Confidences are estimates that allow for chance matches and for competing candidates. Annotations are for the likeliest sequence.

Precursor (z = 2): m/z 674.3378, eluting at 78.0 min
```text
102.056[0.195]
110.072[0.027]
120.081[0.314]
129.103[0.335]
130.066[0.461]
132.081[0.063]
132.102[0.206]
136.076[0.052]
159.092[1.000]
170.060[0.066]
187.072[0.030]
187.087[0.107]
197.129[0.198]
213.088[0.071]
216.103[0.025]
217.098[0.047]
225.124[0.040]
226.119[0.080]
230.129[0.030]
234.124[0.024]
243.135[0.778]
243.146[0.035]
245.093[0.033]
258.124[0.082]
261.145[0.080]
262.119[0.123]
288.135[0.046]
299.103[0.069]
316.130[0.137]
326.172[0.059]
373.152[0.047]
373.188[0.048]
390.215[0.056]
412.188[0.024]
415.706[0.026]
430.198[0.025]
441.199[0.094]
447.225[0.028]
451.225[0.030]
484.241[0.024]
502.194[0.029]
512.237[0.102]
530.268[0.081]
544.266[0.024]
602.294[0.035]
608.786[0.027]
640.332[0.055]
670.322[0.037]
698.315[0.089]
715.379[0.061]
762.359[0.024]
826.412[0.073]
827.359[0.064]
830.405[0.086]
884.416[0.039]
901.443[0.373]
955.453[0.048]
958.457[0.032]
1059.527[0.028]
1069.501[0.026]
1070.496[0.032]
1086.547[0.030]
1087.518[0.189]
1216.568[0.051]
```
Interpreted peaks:
| m/z | ion |
|---|---|
| 102.056 | Imm-E |
| 120.081 | Imm-F |
| 132.102 | y1 |
| 159.092 | Imm-W |
| 187.072 | internal DA |
| 213.088 | internal PD |
| 230.129 | internal AW-CO |
| 234.124 | a2 |
| 243.135 | y2-H2O |
| 243.146 | internal NK |
| 245.093 | b2-NH3 |
| 258.124 | internal AW |
| 261.145 | y2 |
| 262.119 | b2 |
| 288.135 | internal WE-CO |
| 316.130 | internal WE |
| 326.172 | internal PDI |
| 373.152 | internal DAW |
| 373.188 | b3-NH3 |
| 390.215 | b3 |
| 415.706 | b7++ |
| 441.199 | internal PDID |
| 447.225 | y3 |
| 451.225 | b8++ |
| 502.194 | internal DAWE |
| 512.237 | internal PDIDA |
| 544.266 | b9++ |
| 602.294 | b5 |
| 608.786 | b10++ |
| 698.315 | internal PDIDAW |
| 715.379 | b6 |
| 830.405 | b7 |
| 884.416 | b8-NH3 |
| 901.443 | b8 |
| 958.457 | y8 |
| 1059.527 | a9 |
| 1070.496 | b9-NH3 |
| 1086.547 | y9 |
| 1087.518 | b9 |
| 1216.568 | b10 |
Suggested sequence: FNKPDIDAWEL
ID confidence: very strong, 99%
Close rivals: none
Theoretical neutral mass: 1346.6507 Da
Error: +7.7 ppm
Bonds covered: 8 of 10
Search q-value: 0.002
Protein match: Cytochrome c oxidase subunit 5A, mitochondrial (Cox5a, P12787)
Location: 56-66
Taxon: Mus musculus
Precursor neutral mass: 1346.661 Da
Stretches of unproven order: F1-N2, P4-D5

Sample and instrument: The biological source of the sample is Mus musculus. Conditions of this sample: material: brain; strain: C57BL/KS; genotype: Lepr db/+; health: lean control; time: age 15 weeks. No enzymatic digestion preceded the measurement of these peptides. Peptides were fragmented with HCD.